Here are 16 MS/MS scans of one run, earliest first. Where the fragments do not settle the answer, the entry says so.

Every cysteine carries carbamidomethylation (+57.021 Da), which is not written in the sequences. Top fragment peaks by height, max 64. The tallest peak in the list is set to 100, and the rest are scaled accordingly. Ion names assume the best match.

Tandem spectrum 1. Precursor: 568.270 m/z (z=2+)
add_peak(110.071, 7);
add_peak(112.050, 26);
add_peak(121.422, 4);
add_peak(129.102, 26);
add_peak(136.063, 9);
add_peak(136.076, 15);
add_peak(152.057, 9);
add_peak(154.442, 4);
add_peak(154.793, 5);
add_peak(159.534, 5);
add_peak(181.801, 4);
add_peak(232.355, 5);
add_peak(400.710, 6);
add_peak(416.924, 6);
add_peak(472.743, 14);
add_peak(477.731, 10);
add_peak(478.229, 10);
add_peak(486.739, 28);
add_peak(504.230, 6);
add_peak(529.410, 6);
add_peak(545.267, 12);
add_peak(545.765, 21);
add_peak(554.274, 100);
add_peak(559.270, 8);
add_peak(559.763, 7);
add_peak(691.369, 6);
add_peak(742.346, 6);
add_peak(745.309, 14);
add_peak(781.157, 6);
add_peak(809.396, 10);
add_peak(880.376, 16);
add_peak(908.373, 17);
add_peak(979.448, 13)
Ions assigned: -
Candidates, best first: unknown

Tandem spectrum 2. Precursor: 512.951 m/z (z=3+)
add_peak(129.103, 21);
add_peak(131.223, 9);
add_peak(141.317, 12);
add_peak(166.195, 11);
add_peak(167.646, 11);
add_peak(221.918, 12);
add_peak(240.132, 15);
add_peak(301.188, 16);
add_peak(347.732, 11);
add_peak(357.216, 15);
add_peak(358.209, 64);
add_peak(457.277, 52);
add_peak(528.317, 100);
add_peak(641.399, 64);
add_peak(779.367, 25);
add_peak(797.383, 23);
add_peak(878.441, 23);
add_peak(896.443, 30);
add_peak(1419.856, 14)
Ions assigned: -
Candidates, best first: unidentified
Some peaks fit a peptide that may have been co-isolated: EKPQQGQVLAVGPGK/3 at m/z 512.62, with y3 = 301.188; y4 = 358.209; y5 = 457.277; y6 = 528.317; y7 = 641.399

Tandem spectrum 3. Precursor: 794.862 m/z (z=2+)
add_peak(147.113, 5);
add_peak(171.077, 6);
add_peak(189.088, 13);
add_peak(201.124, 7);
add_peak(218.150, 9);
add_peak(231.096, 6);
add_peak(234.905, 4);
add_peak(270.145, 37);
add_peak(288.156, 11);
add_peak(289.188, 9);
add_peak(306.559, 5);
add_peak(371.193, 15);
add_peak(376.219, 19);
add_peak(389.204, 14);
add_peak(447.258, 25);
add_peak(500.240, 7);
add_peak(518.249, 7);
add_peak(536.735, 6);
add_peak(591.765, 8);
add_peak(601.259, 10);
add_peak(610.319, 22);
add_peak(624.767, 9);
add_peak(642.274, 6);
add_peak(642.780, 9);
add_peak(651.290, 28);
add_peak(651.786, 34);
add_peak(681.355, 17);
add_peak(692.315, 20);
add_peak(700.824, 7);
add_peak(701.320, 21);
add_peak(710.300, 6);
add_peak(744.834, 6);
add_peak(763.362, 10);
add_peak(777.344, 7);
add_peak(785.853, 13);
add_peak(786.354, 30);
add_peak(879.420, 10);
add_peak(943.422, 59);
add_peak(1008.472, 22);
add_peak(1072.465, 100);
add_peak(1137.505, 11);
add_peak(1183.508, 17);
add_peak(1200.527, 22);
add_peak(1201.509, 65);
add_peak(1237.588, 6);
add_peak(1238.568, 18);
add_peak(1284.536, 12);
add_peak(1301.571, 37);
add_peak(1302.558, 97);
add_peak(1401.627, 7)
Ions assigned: -
Candidates, best first: unknown

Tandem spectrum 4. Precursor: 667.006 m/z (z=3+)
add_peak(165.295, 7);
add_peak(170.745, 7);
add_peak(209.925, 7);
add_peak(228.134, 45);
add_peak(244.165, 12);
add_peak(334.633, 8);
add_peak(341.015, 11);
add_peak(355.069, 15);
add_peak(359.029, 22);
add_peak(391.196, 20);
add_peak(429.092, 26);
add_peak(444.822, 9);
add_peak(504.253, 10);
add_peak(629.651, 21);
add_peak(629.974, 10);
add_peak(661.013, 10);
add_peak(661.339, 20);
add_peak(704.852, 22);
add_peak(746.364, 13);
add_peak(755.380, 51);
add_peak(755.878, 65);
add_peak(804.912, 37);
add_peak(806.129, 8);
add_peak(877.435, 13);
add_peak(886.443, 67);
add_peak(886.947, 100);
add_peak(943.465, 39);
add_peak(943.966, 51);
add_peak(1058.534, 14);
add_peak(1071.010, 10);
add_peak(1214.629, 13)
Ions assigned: -
Candidates, best first: no peptide assigned

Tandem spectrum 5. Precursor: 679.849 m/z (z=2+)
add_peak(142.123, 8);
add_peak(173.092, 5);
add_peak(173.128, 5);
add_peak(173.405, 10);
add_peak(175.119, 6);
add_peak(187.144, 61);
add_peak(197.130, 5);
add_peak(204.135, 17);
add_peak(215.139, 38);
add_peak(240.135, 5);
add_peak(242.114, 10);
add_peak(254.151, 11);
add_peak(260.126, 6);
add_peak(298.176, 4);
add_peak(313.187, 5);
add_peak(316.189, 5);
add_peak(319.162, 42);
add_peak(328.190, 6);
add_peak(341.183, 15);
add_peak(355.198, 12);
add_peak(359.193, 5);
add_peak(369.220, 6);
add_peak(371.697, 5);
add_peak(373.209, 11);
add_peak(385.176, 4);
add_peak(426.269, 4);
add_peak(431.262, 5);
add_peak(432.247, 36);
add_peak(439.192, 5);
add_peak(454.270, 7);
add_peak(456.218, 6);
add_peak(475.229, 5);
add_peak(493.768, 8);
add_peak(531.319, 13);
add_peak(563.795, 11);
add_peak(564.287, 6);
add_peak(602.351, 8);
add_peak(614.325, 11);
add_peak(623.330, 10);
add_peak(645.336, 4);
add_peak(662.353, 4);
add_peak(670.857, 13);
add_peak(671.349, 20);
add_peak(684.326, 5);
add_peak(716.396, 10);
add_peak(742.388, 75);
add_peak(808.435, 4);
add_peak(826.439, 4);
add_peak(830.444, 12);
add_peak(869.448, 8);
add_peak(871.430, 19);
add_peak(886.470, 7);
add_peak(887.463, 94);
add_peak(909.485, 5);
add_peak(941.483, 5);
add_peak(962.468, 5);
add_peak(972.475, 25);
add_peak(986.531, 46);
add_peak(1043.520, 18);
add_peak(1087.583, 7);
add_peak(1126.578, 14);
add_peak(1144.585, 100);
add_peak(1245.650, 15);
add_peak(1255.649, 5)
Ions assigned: -
Candidates, best first: unidentified

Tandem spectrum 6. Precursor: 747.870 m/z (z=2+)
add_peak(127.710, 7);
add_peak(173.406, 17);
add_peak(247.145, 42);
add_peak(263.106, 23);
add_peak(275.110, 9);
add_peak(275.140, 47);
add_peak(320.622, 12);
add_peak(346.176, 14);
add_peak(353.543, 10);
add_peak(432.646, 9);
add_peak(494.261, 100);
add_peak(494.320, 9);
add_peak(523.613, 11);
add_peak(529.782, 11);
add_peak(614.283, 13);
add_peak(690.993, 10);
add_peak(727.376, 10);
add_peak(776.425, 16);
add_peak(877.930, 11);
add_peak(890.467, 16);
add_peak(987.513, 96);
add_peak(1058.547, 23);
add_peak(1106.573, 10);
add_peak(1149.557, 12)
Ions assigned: -
Candidates, best first: not identified

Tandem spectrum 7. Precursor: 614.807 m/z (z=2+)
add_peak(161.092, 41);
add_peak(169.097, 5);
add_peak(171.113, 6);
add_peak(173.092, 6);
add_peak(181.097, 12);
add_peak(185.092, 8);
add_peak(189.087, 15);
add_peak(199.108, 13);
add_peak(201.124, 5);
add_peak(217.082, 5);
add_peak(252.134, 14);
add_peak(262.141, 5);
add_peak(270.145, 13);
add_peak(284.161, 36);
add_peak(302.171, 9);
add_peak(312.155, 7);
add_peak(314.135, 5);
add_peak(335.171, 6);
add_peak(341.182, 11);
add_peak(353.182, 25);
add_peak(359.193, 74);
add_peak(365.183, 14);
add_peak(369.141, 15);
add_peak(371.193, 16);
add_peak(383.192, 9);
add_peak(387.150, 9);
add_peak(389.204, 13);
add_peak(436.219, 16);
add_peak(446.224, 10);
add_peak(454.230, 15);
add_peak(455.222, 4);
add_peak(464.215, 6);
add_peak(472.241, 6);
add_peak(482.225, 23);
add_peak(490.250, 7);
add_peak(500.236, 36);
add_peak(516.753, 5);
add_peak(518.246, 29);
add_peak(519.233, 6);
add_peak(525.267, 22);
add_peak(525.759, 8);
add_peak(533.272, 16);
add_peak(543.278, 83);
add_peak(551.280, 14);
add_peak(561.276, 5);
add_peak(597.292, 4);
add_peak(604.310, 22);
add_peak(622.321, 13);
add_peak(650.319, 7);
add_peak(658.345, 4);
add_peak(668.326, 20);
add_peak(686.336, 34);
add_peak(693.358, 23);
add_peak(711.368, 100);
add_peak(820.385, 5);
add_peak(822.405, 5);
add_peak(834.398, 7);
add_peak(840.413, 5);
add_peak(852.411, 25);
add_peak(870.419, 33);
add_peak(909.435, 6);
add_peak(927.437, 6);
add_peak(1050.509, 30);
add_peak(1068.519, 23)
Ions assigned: -
Candidates, best first: unidentified

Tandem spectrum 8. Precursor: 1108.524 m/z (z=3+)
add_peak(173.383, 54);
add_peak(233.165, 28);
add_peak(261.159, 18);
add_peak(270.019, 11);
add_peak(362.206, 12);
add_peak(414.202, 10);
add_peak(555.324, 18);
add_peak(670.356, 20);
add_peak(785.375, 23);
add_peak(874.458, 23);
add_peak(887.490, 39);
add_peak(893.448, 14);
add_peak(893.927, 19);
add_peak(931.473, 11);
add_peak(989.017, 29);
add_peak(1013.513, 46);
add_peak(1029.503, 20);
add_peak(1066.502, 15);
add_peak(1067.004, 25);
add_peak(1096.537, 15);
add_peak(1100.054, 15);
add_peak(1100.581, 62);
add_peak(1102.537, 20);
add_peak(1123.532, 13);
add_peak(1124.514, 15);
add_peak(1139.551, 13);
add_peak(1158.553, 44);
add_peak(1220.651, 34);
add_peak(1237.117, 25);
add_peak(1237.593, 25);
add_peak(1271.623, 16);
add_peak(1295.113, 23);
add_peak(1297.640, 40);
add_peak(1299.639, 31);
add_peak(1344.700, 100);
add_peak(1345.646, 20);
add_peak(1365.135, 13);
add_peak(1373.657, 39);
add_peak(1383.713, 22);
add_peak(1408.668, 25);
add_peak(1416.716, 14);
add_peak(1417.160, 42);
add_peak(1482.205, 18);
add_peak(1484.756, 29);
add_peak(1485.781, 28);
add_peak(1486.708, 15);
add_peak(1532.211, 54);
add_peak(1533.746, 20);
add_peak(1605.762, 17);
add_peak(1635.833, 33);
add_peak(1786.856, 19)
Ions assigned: -
Candidates, best first: unidentified

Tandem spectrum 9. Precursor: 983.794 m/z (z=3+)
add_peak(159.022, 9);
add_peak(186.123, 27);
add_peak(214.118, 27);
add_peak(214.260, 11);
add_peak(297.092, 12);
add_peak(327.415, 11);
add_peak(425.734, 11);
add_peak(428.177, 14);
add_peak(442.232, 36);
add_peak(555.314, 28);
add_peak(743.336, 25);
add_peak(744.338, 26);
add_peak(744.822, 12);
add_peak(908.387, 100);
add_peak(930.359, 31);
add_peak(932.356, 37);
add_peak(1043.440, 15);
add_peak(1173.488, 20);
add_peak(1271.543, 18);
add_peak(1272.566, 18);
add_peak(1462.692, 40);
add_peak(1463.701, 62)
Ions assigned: -
Candidates, best first: no confident match

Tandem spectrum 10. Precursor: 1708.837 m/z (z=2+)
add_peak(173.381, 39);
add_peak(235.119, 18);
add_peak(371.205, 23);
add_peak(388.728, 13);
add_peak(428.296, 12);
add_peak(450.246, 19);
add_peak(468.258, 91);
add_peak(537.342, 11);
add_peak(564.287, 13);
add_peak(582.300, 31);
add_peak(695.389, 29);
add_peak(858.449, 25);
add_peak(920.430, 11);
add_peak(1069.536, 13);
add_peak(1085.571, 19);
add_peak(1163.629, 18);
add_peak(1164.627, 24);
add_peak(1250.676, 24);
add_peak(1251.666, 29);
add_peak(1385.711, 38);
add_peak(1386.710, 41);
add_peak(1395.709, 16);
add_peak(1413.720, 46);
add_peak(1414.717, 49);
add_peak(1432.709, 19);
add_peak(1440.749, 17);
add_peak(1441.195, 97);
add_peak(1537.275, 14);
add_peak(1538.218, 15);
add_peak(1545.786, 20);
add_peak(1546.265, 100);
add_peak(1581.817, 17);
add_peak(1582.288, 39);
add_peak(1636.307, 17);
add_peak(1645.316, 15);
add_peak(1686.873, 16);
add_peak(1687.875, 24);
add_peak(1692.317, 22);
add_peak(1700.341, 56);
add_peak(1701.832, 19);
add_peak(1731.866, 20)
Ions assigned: -
Candidates, best first: unidentified

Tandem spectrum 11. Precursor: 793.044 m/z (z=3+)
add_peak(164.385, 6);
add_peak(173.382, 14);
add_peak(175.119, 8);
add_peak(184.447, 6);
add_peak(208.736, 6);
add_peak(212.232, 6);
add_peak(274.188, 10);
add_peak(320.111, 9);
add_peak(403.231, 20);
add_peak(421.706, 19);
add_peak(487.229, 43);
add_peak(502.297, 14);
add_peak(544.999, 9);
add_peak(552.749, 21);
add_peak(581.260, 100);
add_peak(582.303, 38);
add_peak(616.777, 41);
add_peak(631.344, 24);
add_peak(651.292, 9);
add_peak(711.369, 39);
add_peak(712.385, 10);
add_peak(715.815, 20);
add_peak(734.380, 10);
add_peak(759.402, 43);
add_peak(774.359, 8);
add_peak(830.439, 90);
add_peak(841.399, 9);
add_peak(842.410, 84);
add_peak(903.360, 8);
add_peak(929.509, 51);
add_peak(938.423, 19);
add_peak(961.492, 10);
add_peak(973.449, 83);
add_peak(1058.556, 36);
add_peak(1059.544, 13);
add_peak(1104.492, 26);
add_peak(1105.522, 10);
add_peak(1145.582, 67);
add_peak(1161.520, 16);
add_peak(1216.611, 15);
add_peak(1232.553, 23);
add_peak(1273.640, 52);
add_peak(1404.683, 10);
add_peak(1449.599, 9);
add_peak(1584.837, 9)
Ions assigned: -
Candidates, best first: not identified

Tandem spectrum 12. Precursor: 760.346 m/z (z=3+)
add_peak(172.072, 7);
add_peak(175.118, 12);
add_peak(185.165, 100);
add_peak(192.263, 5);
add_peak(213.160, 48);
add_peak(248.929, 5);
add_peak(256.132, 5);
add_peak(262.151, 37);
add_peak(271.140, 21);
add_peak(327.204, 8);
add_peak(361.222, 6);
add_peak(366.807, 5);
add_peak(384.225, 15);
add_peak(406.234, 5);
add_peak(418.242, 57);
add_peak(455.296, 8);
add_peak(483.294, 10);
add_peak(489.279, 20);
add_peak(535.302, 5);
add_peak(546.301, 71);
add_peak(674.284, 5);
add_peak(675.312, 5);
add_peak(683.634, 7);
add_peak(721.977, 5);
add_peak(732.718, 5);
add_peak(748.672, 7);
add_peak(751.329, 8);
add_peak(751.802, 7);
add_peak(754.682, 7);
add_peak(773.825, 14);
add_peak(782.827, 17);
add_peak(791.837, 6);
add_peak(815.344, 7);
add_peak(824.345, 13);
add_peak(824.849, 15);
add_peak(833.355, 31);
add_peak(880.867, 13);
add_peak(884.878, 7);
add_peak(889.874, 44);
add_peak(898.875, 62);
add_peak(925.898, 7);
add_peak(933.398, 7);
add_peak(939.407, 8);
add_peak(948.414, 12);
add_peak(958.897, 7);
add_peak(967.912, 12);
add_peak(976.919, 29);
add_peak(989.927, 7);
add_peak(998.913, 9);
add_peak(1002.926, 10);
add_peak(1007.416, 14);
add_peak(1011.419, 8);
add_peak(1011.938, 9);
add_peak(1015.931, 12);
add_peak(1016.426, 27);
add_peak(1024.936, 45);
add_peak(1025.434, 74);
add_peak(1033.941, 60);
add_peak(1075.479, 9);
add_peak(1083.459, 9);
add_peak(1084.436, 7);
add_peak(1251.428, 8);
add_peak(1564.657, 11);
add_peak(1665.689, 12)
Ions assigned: -
Candidates, best first: no confident match

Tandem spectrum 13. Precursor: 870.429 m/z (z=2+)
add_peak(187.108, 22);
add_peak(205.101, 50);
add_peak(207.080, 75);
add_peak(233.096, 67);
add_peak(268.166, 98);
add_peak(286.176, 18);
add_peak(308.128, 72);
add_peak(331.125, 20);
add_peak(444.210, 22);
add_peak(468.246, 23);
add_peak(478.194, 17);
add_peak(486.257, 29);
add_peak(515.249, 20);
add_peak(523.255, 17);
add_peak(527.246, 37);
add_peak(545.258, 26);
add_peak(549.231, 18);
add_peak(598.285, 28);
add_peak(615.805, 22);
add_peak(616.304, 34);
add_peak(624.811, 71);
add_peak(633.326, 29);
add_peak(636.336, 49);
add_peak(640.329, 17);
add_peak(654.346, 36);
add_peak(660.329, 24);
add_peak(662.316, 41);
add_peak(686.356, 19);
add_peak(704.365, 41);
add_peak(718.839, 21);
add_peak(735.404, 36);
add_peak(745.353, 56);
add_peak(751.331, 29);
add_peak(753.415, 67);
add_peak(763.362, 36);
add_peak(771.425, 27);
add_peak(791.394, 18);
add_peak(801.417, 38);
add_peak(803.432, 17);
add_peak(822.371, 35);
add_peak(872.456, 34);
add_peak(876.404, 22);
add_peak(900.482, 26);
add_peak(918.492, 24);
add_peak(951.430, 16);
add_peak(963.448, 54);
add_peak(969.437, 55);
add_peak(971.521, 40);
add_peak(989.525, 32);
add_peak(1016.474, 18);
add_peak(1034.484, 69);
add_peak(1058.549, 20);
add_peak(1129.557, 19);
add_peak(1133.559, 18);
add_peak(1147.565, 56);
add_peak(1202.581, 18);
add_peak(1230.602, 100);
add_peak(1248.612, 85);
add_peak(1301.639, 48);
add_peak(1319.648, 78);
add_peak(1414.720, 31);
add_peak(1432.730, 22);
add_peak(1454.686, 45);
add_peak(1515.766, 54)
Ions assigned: -
Candidates, best first: no reliable match

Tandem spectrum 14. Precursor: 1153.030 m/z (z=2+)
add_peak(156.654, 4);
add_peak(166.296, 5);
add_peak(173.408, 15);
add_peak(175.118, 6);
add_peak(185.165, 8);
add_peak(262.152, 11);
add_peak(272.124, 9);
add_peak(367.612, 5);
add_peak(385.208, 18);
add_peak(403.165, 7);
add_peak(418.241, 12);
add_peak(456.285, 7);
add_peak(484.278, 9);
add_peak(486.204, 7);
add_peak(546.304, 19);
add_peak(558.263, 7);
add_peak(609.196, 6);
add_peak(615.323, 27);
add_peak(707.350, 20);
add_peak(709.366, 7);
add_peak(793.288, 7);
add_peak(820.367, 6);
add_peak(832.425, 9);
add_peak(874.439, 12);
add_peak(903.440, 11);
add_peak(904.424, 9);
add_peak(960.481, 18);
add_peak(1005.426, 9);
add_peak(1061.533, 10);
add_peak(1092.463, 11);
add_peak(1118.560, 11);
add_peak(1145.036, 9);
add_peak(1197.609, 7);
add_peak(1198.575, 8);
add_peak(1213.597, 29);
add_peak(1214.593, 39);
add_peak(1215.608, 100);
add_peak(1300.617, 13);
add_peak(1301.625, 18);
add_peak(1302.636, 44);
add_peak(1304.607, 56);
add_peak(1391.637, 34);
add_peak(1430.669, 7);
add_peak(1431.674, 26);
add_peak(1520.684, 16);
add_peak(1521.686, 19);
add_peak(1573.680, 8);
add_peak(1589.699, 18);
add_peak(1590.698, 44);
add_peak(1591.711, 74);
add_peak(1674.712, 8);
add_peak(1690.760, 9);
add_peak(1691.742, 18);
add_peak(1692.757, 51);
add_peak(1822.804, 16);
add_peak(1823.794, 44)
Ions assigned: -
Candidates, best first: no reliable match

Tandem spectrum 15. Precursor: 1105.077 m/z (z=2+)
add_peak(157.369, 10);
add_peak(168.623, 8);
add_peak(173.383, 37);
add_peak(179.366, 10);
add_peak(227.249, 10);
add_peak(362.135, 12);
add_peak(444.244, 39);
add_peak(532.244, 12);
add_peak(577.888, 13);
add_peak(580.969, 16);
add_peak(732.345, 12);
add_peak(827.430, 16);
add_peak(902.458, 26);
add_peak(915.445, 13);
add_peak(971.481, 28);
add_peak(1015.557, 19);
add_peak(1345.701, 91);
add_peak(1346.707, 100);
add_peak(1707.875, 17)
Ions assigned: -
Candidates, best first: no reliable match

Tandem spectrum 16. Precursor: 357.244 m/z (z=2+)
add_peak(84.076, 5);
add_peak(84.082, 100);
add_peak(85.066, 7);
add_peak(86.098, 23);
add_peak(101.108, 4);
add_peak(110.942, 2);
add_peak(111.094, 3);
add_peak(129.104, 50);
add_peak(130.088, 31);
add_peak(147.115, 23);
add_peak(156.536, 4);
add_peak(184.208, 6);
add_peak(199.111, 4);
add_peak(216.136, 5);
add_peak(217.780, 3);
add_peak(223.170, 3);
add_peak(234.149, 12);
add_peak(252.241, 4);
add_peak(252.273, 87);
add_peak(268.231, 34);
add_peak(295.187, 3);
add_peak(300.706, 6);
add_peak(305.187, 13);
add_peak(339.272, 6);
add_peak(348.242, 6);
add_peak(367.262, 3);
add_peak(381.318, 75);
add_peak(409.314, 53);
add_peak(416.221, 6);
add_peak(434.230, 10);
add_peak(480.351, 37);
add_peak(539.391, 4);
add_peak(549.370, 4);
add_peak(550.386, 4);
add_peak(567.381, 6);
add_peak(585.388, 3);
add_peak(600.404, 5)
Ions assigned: -
Candidates, best first: unidentified

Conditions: Sample organism: Ferrimicrobium acidiphilum DSM 19497. The sample: strain: DSM 19497; material: cells. Proteolytic enzyme: trypsin. Data were collected with HCD fragmentation on Orbitrap Fusion.